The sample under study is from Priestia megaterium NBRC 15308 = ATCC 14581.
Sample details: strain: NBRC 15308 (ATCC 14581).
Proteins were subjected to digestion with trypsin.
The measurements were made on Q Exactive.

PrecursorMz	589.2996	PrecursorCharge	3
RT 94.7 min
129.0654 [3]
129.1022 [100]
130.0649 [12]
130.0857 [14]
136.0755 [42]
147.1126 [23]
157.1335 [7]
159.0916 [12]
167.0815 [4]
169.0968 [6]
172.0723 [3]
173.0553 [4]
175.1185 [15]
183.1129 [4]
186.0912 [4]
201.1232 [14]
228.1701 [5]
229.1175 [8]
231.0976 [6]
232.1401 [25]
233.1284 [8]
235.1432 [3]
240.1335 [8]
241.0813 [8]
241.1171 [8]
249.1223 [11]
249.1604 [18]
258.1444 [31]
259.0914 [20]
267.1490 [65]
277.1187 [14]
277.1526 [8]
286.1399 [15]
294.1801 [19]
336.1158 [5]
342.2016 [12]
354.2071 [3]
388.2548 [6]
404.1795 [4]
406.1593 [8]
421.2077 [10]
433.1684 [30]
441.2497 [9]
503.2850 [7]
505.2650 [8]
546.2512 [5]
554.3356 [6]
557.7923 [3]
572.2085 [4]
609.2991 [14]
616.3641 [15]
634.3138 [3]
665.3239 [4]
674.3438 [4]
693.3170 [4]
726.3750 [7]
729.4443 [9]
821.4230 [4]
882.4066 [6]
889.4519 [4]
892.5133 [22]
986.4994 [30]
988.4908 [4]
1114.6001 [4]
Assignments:
y(1): 147.1126
y(2): 294.1801
y(3): 441.2497
y(4): 554.3356
y(6): 726.3750
y(7): 889.4519
y(8): 986.4994
y(9): 1114.6001
y(9) 2+: 557.7923
y(1)-H2O: 129.1022
y(1)-NH3: 130.0857
y(2)-NH3: 277.1526
a(2): 267.1490
internal GDI: 286.1399
internal FEE: 406.1593
internal PYGD: 433.1684
Imm-Y: 136.0755
Best hit: FFEEVKPYGDIFFK [98%]
Mods: none; Matched intensity: 48%; Cleavages seen: 8 of 13; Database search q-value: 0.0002; Source protein: DUF1798 family protein (BG04_3701, A0A0B6AYH6); Observed mass: 1764.877 Da; Residues the ladder does not order: F1-V5, G9-D10